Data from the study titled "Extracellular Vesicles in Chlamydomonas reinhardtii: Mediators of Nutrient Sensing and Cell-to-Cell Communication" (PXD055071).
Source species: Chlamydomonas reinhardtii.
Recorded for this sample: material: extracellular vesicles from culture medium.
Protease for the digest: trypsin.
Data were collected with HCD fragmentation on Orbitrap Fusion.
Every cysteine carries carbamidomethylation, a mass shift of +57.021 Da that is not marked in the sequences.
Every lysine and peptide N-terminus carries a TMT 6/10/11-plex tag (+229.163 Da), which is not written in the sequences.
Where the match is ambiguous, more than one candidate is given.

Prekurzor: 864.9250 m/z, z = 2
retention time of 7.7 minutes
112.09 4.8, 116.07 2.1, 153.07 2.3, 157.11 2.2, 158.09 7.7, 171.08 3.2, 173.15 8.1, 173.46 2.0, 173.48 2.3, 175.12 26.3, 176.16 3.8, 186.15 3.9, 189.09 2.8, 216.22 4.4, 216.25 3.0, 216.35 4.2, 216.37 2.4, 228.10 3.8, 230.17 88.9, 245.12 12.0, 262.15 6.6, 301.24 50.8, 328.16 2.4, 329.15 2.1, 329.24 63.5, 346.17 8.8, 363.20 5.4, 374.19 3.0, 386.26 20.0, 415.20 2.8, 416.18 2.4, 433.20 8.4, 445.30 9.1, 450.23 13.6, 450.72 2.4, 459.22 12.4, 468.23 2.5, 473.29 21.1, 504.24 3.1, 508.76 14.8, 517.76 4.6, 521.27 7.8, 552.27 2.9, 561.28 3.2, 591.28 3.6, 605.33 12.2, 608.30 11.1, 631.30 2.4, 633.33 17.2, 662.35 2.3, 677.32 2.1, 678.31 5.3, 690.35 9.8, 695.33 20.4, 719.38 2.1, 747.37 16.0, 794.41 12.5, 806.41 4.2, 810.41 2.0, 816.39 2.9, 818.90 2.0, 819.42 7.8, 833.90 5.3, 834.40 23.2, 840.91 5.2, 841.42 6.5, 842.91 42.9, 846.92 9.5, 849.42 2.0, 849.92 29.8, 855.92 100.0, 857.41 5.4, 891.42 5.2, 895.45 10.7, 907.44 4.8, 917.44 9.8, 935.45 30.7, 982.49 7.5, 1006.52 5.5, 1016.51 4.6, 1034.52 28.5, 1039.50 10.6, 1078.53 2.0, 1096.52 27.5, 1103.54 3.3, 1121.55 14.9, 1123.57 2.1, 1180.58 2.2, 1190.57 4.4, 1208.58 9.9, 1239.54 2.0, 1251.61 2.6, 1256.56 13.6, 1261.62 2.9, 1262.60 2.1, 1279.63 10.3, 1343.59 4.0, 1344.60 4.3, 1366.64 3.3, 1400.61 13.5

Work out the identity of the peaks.
175.12: y1+ +R; 262.15: y2+ +S; 363.20: y3+ +T; 450.23: y4+ +S; 521.27: y5+ +A; 608.30: y6+ +S; 695.33: y7+ +S; 794.41: y8+ +V; 895.45: y9+ +T; 982.49: y10+ +S; 1039.50: y11+ +G; 1096.52: y12+ +G; 1256.56: y13+ +C; 1343.59: y14+ +S; 1400.61: y15+ +G; 329.24: b1+ +V; 386.26: b2+ +G; 473.29: b3+ +S; 633.33: b4+ +C; 690.35: b5+ +G; 747.37: b6+ +G; 834.40: b7+ +S; 935.45: b8+ +T; 1034.52: b9+ +V; 1121.55: b10+ +S; 1208.58: b11+ +S; 1279.63: b12+ +A; 1366.64: b13+ +S; 157.11: y1-H2O+; 158.09: y1-NH3+; 245.12: y2-NH3+; 346.17: y3-NH3+; 433.20: y4-NH3+; 504.24: y5-NH3+; 591.28: y6-NH3+; 677.32: y7-H2O+; 678.31: y7-NH3+; 816.39: b7-H2O+; 917.44: b8-H2O+; 1016.51: b9-H2O+; 1103.54: b10-H2O+; 1190.57: b11-H2O+; 1261.62: b12-H2O+; 301.24: a1+; 445.30: a3+; 605.33: a4+; 719.38: a6+; 806.41: a7+; 1006.52: a9+; 1180.58: a11+; 855.92: p-H2O++; 171.08: int. ST-H2O; 189.09: int. ST; 112.09: imm. R-NH3; 230.17: tag ion; 1344.60: y14+ 13C

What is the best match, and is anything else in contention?
VGSCGGSTVSSASTSR (firm, 99%)

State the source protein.
Fungal lipase-type domain-containing protein (CHLRE_09g399400v5, A0A2K3DCY5), residues 233 to 248.

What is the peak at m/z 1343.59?
The ion observed at m/z 1343.59 is y14+. It represents the last 14 residues (SCGGSTVSSASTSR), charge 1+.

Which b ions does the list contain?
b1, b2, b3, b4, b5, b6, b7, b8, b9, b10, b11, b12 and b13.